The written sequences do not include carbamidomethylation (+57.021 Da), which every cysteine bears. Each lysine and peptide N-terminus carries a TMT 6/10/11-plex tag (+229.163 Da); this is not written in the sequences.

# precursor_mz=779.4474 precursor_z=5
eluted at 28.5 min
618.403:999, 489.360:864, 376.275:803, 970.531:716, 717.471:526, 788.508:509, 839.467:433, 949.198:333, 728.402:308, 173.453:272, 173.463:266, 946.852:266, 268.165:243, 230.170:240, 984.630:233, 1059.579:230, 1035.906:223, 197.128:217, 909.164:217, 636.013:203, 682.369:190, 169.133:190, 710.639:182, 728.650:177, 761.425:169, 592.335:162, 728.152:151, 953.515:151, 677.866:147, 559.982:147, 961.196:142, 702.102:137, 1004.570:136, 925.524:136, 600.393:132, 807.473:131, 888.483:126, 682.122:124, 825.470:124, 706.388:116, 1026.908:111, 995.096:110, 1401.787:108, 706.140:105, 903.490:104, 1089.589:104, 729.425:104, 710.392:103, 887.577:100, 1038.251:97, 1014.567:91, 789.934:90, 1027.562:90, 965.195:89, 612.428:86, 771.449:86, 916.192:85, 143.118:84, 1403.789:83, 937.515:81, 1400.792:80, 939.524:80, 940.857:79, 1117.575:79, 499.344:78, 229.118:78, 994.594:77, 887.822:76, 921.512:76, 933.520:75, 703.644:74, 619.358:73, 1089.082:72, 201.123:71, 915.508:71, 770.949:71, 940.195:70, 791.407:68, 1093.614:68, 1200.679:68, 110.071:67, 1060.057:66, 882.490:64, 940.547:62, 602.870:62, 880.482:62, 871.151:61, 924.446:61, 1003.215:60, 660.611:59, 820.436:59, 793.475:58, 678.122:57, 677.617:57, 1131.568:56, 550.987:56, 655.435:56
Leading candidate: AVVLM[Oxidation]SHLGRPDGVPMPDKYSLAPVAVELK, probability 0.99
Formula: C168[13C]12H297N40[15N]3O47S2 | Theoretical neutral mass: 3892.1927 Da | Intensity explained: 57% | Species: Homo sapiens | Precursor neutral mass: 3892.201 Da
Peak assignments:
  618.403 y3
  489.360 y2
  376.275 y1
  970.531 b23+++
  717.471 y4
  788.508 y5
  839.467 b14++
  946.852 b22+++
  268.165 internal APV
  230.170 intact tag
  984.630 y7
  1059.579 b26+++
  1035.906 b25+++
  197.128 internal VP
  909.164 b21+++
  636.013 b16+++
  169.133 internal VP-CO
  761.425 b12++
  592.335 b15+++
  953.515 b16++
  559.982 b14+++
  600.393 y3-H2O
  995.096 y14++ isotope
  887.577 y6
  789.934 b13++
  612.428 b4
  499.344 b3
  229.118 internal VE
  994.594 y14++
  933.520 internal PDKYSL
  201.123 internal SL
  110.071 H immonium
  820.436 internal PDKYS

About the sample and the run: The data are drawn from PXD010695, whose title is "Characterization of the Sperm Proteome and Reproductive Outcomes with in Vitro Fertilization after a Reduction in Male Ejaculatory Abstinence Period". Species sampled: Homo sapiens. Sample conditions: material: sperm from semen; clinical group: normal. Protein digestion was performed with trypsin. Data were collected with HCD fragmentation on Orbitrap Fusion.